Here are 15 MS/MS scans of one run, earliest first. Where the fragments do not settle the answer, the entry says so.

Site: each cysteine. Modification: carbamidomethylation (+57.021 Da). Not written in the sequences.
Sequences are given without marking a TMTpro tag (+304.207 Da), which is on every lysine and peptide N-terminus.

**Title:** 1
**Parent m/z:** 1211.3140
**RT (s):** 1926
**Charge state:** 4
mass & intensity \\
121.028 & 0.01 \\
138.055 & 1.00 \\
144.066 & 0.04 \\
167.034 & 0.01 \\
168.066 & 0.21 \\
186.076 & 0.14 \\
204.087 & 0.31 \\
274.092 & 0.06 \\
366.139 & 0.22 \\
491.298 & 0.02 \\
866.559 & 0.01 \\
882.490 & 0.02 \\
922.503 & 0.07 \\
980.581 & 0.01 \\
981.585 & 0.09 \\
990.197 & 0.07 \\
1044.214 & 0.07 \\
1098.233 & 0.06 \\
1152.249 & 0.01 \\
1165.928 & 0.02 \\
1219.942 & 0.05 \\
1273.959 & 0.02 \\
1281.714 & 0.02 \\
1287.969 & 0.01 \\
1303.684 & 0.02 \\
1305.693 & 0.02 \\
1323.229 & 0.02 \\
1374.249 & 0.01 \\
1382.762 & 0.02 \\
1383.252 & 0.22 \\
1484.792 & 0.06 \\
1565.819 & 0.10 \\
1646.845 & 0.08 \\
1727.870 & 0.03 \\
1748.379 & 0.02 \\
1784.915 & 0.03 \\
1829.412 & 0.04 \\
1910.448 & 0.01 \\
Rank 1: no reliable match

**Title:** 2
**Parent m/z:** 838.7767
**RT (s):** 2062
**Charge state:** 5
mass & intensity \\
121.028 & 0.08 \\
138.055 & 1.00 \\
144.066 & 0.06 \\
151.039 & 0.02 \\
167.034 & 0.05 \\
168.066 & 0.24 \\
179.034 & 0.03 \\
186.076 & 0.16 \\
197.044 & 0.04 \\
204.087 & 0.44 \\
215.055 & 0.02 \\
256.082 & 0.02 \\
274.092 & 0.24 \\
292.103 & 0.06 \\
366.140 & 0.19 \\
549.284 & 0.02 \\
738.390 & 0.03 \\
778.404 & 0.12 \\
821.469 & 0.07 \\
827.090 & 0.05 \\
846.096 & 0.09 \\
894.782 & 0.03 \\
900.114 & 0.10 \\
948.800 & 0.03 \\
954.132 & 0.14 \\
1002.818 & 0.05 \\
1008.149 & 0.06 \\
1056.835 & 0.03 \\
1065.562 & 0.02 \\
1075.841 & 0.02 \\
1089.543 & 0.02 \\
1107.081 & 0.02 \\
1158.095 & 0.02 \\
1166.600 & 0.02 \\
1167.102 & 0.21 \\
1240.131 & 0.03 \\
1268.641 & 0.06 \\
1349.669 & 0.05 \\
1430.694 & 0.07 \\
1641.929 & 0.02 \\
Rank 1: no reliable match

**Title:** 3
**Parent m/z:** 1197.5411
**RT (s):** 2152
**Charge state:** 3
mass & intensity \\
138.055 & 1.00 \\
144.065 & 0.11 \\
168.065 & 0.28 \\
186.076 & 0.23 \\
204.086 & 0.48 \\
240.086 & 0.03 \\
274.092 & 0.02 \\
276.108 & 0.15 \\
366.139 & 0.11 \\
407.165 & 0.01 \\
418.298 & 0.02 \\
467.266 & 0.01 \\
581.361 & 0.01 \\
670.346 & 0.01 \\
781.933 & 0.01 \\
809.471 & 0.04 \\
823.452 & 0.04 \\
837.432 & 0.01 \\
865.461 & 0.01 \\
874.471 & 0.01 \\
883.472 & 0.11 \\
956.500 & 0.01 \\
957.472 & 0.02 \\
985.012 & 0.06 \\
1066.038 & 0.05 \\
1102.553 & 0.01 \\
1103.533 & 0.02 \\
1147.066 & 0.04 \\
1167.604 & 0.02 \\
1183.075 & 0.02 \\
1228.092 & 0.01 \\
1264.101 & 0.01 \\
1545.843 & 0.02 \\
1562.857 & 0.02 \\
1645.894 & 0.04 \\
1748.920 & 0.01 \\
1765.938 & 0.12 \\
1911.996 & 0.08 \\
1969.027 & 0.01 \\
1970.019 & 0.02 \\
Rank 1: LYLDHNNLTR, glycosylated (about 2028 Da of glycan, composition uncertain) (fairly confident, 90%)
Annotated peaks: 418.298 [b1]; 581.361 [b2]; 809.471 [b4]; 138.055 [HexNAc fragment]; 144.065 [HexNAc fragment]; 168.065 [HexNAc-2H2O]; 186.076 [HexNAc-H2O]; 204.086 [HexNAc]; 274.092 [NeuAc-H2O]; 366.139 [HexHexNAc]; 781.933 [Y0++]; 883.472 [Y1++]; 956.500 [Y1+Fuc++]; 985.012 [Y2++]; 1066.038 [Y3++]; 1147.066 [Y4++]; 1228.092 [Y5++]; 1562.857 [Y0]; 1765.938 [Y1]; 1911.996 [Y1+Fuc]; 1969.027 [Y2]; 1970.019 [Y2 iso1]

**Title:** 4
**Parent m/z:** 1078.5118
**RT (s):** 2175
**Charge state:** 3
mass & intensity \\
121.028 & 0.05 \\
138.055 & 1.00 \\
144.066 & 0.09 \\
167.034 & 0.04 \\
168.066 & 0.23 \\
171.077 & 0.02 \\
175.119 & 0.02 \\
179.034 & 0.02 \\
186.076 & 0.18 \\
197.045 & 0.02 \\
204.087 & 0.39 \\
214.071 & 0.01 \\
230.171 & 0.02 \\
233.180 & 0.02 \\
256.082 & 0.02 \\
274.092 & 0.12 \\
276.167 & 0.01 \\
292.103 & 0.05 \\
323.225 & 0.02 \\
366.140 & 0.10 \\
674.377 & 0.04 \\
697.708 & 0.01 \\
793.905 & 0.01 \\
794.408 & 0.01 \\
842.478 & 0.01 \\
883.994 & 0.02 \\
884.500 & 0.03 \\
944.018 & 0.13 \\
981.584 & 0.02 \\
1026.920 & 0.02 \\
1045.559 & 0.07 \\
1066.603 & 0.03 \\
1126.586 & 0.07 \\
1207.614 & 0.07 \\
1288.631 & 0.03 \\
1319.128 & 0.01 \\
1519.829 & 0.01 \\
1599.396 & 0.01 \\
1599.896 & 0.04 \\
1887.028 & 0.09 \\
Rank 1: KEDALN[+1548.5448]ETR at M+1 (fairly confident, 90%)
Cleavages seen: 3 of 8
Annotated peaks: 175.119 [y1]; 276.167 [y2]; 981.584 [b3]; 138.055 [HexNAc fragment]; 144.066 [HexNAc fragment]; 168.066 [HexNAc-2H2O]; 186.076 [HexNAc-H2O]; 204.087 [HexNAc]; 274.092 [NeuAc-H2O]; 292.103 [NeuAc]; 366.140 [HexHexNAc]; 842.478 [Y0++]; 944.018 [Y1++]; 1045.559 [Y2++]; 1126.586 [Y3++]; 1207.614 [Y4++]; 1288.631 [Y5++]; 1887.028 [Y1]

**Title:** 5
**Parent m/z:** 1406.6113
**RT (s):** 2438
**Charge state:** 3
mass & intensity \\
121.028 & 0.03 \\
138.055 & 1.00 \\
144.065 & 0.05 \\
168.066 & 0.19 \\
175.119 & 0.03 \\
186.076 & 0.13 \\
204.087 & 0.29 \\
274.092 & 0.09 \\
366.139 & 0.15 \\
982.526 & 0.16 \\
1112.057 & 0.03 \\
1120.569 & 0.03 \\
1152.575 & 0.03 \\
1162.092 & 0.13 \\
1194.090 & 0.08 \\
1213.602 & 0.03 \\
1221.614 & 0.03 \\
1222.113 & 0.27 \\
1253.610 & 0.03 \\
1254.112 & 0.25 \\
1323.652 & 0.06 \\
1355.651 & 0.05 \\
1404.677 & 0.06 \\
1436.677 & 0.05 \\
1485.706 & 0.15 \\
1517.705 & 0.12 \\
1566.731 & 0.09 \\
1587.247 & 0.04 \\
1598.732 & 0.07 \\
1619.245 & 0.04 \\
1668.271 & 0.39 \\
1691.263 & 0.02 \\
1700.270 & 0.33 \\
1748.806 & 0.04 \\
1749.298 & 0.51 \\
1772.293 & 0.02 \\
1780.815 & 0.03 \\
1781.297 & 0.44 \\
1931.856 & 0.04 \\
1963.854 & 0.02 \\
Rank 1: no confident match

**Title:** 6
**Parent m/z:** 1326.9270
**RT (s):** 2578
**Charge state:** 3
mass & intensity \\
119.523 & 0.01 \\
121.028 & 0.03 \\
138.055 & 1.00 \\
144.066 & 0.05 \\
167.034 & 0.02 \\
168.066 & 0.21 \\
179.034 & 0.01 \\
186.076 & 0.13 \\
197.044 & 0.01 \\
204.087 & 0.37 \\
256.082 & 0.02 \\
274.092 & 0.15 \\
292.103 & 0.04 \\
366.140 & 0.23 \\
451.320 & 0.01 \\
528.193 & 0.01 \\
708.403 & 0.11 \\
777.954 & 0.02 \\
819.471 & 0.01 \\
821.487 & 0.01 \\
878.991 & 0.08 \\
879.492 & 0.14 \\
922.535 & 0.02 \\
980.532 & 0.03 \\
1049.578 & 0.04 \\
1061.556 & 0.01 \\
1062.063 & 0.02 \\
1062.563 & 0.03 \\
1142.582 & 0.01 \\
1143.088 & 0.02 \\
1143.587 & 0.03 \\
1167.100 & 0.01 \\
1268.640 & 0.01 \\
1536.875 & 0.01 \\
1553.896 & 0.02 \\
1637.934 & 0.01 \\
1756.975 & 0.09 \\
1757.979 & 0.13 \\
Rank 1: GGNVTLPCK with an N-glycan of about 2425 Da, composition not settled (fairly confident, 90%)
Annotated peaks: 451.320 [y1]; 708.403 [y3]; 821.487 [y4]; 922.535 [y5]; 138.055 [HexNAc fragment]; 144.066 [HexNAc fragment]; 168.066 [HexNAc-2H2O]; 186.076 [HexNAc-H2O]; 204.087 [HexNAc]; 274.092 [NeuAc-H2O]; 292.103 [NeuAc]; 366.140 [HexHexNAc]; 528.193 [Hex2HexNAc]; 878.991 [Y1++]; 980.532 [Y2++]; 1061.556 [Y3++]; 1142.582 [Y4++]; 1553.896 [Y0]; 1756.975 [Y1]; 879.492 [Y1++ iso1]; 1062.063 [Y3++ iso1]; 1062.563 [Y3++ iso2]; 1143.088 [Y4++ iso1]; 1143.587 [Y4++ iso2]; 1757.979 [Y1 iso1]

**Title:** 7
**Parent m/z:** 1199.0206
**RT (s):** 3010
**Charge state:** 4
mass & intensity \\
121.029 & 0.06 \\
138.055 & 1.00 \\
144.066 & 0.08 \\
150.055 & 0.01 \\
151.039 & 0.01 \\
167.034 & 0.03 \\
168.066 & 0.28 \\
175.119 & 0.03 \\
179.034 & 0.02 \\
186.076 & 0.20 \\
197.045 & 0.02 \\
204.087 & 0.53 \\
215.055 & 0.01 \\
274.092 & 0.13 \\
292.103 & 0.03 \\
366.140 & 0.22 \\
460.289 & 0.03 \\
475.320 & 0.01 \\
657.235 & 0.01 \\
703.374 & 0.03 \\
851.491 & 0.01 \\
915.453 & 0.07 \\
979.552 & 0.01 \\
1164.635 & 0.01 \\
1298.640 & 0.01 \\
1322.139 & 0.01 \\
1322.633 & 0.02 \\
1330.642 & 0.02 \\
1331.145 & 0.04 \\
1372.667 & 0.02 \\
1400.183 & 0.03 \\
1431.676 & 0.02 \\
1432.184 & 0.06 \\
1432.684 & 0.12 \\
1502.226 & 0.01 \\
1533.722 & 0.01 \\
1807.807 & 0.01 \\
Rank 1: unknown

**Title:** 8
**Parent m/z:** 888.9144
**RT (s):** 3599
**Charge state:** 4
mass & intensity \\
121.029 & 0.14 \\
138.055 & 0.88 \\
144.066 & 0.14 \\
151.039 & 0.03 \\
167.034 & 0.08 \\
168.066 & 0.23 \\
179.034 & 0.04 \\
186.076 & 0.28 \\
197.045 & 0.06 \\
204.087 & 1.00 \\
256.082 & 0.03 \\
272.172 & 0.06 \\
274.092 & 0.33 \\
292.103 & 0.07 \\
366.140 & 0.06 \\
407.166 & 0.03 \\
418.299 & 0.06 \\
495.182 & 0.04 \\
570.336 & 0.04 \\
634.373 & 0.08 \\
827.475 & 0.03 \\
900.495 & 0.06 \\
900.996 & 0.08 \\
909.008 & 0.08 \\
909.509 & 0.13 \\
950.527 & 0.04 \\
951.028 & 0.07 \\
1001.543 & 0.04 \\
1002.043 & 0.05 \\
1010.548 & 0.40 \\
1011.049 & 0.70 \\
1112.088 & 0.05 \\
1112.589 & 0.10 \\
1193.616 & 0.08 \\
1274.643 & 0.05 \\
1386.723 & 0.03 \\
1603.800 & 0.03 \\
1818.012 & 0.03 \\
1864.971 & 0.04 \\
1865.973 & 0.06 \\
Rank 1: ITDIEN[+1735.6293]GSLANIPR (fairly confident, 90%)
Cleavages seen: 5 of 13
Annotated peaks: 272.172 [y2]; 570.336 [y5]; 827.475 [y8]; 418.299 [b1]; 634.373 [b3]; 138.055 [HexNAc fragment]; 144.066 [HexNAc fragment]; 168.066 [HexNAc-2H2O]; 186.076 [HexNAc-H2O]; 204.087 [HexNAc]; 274.092 [NeuAc-H2O]; 292.103 [NeuAc]; 366.140 [HexHexNAc]; 909.008 [Y0++]; 1010.548 [Y1++]; 1112.088 [Y2++]; 909.509 [Y0++ iso1]; 1011.049 [Y1++ iso1]; 1112.589 [Y2++ iso1]

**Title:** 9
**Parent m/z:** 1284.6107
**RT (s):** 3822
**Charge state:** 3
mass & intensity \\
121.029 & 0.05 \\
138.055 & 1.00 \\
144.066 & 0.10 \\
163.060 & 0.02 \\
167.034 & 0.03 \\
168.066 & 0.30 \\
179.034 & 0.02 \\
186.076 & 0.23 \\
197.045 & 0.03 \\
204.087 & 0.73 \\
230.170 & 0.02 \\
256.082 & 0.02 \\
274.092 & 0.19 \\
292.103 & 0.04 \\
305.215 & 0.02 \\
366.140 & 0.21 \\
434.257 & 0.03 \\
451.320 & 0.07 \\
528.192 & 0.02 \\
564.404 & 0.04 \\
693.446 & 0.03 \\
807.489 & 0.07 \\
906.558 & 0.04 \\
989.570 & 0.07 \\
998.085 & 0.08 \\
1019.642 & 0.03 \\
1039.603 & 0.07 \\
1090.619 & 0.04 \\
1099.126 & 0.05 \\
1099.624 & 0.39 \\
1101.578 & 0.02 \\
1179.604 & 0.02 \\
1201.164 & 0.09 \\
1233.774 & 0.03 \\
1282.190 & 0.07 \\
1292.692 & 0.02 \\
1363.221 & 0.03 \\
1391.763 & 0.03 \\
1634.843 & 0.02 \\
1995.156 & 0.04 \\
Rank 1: EVN[+1856.6556]DTLLVNELK (fairly confident, 90%)
Cleavages seen: 8 of 11
Annotated peaks: 451.320 [y1]; 564.404 [y2]; 693.446 [y3]; 807.489 [y4]; 906.558 [y5]; 1019.642 [y6]; 1233.774 [y8]; 434.257 [b1]; 138.055 [HexNAc fragment]; 144.066 [HexNAc fragment]; 168.066 [HexNAc-2H2O]; 186.076 [HexNAc-H2O]; 204.087 [HexNAc]; 274.092 [NeuAc-H2O]; 292.103 [NeuAc]; 366.140 [HexHexNAc]; 528.192 [Hex2HexNAc]; 998.085 [Y0++]; 1099.624 [Y1++]; 1201.164 [Y2++]; 1282.190 [Y3++]; 1363.221 [Y4++]; 1995.156 [Y0]; 305.215 [intact tag]

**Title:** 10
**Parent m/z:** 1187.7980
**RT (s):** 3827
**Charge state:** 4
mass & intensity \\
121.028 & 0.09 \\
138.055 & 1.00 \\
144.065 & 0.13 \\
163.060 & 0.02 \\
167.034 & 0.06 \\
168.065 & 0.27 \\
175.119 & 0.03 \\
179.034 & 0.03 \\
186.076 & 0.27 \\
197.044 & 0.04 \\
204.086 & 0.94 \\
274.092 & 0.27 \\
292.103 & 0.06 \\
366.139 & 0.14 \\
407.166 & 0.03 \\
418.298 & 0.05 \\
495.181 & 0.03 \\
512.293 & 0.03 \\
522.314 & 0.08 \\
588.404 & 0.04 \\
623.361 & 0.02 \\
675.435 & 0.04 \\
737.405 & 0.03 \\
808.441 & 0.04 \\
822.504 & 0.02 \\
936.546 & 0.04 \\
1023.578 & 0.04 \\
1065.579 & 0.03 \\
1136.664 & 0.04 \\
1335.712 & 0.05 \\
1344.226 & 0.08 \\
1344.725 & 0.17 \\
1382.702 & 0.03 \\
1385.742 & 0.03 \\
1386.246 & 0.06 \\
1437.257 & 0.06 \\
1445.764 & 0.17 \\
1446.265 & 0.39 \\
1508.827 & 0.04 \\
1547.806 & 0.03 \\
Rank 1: LGLSFNSISAVDNGSLANTPHLR plus an N-glycan near 2061 Da; its composition is open (fairly confident, 90%)
Annotated peaks: 175.119 [y1]; 522.314 [y4]; 623.361 [y5]; 737.405 [y6]; 808.441 [y7]; 1065.579 [y10]; 418.298 [b1]; 588.404 [b3]; 675.435 [b4]; 822.504 [b5]; 936.546 [b6]; 1023.578 [b7]; 1136.664 [b8]; 1508.827 [b12]; 138.055 [HexNAc fragment]; 144.065 [HexNAc fragment]; 168.065 [HexNAc-2H2O]; 186.076 [HexNAc-H2O]; 204.086 [HexNAc]; 366.139 [HexHexNAc]; 1344.226 [Y0++]; 1445.764 [Y1++]; 1344.725 [Y0++ iso1]; 1446.265 [Y1++ iso1]

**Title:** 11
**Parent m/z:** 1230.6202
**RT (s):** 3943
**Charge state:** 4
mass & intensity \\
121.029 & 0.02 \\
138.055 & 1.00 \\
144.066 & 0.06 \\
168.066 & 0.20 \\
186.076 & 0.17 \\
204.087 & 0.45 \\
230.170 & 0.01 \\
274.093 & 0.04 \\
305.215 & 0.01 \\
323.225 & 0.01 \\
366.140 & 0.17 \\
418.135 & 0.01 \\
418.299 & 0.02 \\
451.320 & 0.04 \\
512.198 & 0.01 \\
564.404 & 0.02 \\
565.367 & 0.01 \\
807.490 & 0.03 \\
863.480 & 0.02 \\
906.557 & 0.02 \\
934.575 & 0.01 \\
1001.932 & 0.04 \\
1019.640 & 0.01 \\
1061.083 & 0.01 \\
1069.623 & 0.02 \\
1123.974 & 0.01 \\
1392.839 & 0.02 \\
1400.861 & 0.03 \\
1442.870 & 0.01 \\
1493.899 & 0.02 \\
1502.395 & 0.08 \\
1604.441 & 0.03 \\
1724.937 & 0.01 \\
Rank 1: IFLKEVNDTLLVNELK plus an N-glycan near 2118 Da; its composition is open, taking the precursor as the M+1 isotope peak (fairly confident, 90%)
Annotated peaks: 451.320 [y1]; 564.404 [y2]; 807.490 [y4]; 906.557 [y5]; 1019.640 [y6]; 418.299 [b1]; 565.367 [b2]; 138.055 [HexNAc fragment]; 144.066 [HexNAc fragment]; 168.066 [HexNAc-2H2O]; 186.076 [HexNAc-H2O]; 204.087 [HexNAc]; 366.140 [HexHexNAc]; 512.198 [HexHexNAcFuc]; 1001.932 [Y1+++]; 1069.623 [Y2+++]; 1400.861 [Y0++]; 1502.395 [Y1++]; 305.215 [intact tag]

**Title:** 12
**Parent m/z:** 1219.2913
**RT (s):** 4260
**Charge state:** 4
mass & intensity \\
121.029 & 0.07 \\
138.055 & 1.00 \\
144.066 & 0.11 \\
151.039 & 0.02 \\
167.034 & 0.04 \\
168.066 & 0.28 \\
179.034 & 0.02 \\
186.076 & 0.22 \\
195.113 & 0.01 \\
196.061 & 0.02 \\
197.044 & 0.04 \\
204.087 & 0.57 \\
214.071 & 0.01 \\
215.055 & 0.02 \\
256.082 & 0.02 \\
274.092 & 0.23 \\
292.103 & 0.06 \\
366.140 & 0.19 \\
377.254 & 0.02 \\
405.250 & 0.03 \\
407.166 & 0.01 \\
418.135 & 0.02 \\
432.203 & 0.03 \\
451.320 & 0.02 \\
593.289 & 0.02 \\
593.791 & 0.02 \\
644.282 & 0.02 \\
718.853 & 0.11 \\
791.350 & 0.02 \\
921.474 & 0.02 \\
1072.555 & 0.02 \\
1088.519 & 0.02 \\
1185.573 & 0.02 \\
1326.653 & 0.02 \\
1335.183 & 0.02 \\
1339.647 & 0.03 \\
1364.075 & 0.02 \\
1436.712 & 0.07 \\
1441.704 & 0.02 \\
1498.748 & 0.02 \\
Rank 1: no confident match

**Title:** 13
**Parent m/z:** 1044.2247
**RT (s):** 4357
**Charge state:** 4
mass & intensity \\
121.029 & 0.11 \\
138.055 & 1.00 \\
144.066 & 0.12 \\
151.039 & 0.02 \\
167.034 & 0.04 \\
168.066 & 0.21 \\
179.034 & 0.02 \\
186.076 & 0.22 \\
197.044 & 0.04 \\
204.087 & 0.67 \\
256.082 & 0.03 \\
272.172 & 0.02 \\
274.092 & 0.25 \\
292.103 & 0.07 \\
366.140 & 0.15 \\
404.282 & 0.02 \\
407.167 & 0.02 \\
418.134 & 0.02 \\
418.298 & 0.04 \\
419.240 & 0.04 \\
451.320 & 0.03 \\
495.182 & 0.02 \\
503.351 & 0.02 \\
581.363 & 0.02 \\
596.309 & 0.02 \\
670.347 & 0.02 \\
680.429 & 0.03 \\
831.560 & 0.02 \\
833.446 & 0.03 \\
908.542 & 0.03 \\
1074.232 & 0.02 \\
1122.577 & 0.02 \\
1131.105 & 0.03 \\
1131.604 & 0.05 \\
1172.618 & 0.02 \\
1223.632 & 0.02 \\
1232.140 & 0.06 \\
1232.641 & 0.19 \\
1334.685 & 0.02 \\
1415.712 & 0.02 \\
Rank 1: unknown

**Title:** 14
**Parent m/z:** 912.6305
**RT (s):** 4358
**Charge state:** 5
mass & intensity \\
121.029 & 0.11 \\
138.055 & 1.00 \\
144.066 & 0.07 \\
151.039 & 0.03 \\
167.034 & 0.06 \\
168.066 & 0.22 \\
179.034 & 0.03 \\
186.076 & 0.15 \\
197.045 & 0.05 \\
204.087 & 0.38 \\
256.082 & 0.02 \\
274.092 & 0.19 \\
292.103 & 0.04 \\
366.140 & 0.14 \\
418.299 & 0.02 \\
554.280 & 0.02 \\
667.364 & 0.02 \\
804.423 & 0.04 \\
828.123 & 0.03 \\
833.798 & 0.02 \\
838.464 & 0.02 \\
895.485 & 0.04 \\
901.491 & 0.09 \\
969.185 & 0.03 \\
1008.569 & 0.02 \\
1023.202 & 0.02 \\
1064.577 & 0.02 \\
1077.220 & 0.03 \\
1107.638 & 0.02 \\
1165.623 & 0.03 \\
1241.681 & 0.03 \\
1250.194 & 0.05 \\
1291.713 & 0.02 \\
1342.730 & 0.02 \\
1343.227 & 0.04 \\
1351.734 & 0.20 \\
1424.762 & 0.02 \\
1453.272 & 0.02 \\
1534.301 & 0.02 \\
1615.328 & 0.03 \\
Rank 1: LGSFEGLVN[+2059.7349]LTFIHLQHNR (fairly confident, 90%)
Cleavages seen: 10 of 18
Annotated peaks: 554.280 [y4]; 667.364 [y5]; 804.423 [y6]; 1064.577 [y8]; 1165.623 [y9]; 418.299 [b1]; 838.464 [b5]; 895.485 [b6]; 1008.569 [b7]; 1107.638 [b8]; 138.055 [HexNAc fragment]; 144.066 [HexNAc fragment]; 168.066 [HexNAc-2H2O]; 186.076 [HexNAc-H2O]; 204.087 [HexNAc]; 274.092 [NeuAc-H2O]; 292.103 [NeuAc]; 366.140 [HexHexNAc]; 833.798 [Y0+++]; 901.491 [Y1+++]; 969.185 [Y2+++]; 1023.202 [Y3+++]; 1077.220 [Y4+++]; 1250.194 [Y0++]; 1351.734 [Y1++]; 1424.762 [Y1+Fuc++]; 1453.272 [Y2++]; 1534.301 [Y3++]; 1615.328 [Y4++]

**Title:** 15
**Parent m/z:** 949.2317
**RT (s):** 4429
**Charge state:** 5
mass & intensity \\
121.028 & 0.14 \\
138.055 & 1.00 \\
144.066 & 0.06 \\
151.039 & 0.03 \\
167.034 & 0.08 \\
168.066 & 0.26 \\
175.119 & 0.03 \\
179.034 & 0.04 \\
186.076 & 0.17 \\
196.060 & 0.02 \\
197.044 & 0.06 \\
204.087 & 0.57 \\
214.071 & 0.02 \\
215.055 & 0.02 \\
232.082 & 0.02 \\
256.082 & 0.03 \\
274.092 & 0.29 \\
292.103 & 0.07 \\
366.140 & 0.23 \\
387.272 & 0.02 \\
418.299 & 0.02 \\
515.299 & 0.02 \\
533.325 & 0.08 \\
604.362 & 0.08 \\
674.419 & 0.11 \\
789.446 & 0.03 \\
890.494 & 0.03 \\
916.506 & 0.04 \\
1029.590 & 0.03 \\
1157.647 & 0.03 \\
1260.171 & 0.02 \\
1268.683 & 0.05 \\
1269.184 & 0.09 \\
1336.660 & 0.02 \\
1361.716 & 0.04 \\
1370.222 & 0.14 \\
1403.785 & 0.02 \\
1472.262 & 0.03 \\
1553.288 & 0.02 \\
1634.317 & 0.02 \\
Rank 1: LDAPTNLQFVN[+2204.7724]ETDSTVLVR at M+1 (fairly confident, 90%)
Cleavages seen: 12 of 19
Annotated peaks: 175.119 [y1]; 387.272 [y3]; 674.419 [y6]; 789.446 [y7]; 890.494 [y8]; 418.299 [b1]; 533.325 [b2]; 604.362 [b3]; 916.506 [b6]; 1029.590 [b7]; 1157.647 [b8]; 1403.785 [b10]; 1361.716 [y12-H2O]; 138.055 [HexNAc fragment]; 144.066 [HexNAc fragment]; 168.066 [HexNAc-2H2O]; 186.076 [HexNAc-H2O]; 204.087 [HexNAc]; 274.092 [NeuAc-H2O]; 292.103 [NeuAc]; 366.140 [HexHexNAc]; 1268.683 [Y0++]; 1370.222 [Y1++]; 1269.184 [Y0++ iso1]

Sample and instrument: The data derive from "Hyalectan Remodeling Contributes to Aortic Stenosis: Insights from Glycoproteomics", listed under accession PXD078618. The sample originates from Homo sapiens. Experimental condition: material: aortic valve leaflet; extract: guanidine HCl extract, glycopeptide enriched (HILIC-Z); multiplexed groups: control valve, noncalcified and calcified regions of diseased valve, pooled reference. Proteolysis: trypsin. Spectra were acquired by HCD fragmentation; the instrument was Orbitrap Ascend.